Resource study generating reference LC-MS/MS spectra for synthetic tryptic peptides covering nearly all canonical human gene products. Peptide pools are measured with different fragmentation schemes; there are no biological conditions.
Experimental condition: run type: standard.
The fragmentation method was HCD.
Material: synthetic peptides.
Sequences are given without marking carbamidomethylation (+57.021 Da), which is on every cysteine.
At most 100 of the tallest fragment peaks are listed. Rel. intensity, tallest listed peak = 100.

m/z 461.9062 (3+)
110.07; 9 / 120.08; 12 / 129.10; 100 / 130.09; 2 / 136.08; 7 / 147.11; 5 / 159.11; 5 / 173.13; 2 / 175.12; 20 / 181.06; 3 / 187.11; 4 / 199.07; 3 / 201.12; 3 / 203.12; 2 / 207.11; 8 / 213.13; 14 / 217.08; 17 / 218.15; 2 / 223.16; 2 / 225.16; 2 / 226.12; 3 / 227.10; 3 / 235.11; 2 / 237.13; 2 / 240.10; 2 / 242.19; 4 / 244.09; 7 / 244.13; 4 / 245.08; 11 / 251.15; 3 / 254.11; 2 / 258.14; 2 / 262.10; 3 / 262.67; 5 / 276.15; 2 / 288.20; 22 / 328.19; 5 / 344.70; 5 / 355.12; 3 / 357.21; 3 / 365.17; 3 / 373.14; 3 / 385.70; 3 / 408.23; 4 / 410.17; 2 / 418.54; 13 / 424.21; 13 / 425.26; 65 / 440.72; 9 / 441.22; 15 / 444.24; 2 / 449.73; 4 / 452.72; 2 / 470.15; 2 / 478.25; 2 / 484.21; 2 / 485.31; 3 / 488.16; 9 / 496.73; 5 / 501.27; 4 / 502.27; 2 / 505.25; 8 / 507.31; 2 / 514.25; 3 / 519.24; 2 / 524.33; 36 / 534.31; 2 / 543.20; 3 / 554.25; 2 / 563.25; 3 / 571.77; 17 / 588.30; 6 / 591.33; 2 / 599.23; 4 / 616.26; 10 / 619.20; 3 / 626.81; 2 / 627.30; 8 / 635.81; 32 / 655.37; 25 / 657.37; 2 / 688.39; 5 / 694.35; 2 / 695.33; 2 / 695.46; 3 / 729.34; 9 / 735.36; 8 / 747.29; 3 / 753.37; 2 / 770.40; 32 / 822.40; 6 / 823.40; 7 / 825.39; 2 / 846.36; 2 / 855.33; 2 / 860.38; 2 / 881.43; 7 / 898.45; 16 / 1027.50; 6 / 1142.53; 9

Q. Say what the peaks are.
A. 175.12 is y1 +R, 288.20 is y2 +I, 425.26 is y3 +H, 213.13 is y3++, 524.33 is y4 +V, 262.67 is y4++, 655.37 is y5 +M, 328.19 is y5++, 770.40 is y6 +D, 385.70 is y6++, 898.45 is y7 +Q, 449.73 is y7++, 1027.50 is y8 +E, 514.25 is y8++, 1142.53 is y9 +D, 571.77 is y9++, 635.81 is y10++ +K, 424.21 is y10+++, 242.19 is b2 +IK, 357.21 is b3 +D, 729.34 is b6 +EQD, 365.17 is b6++, 860.38 is b7 +M, 408.23 is y3-NH3, 507.31 is y4-NH3, 753.37 is y6-NH3, 881.43 is y7-NH3, 440.72 is y7-H2O++, 441.22 is y7-NH3++, 505.25 is y8-H2O++, 563.25 is y9-NH3++, 626.81 is y10-H2O++, 627.30 is y10-NH3++, 225.16 is b2-NH3, 217.08 is int(DE-CO), 223.16 is int(HI-CO), 237.13 is int(VH), 244.09 is int(QD), 245.08 is int(DE), 251.15 is int(HI), 355.12 is int(DEQ-H2O), 373.14 is int(DEQ), 488.16 is int(DEQD), 110.07 is immonium H

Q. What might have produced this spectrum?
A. IKDEQDMVHIR
Probability: 99%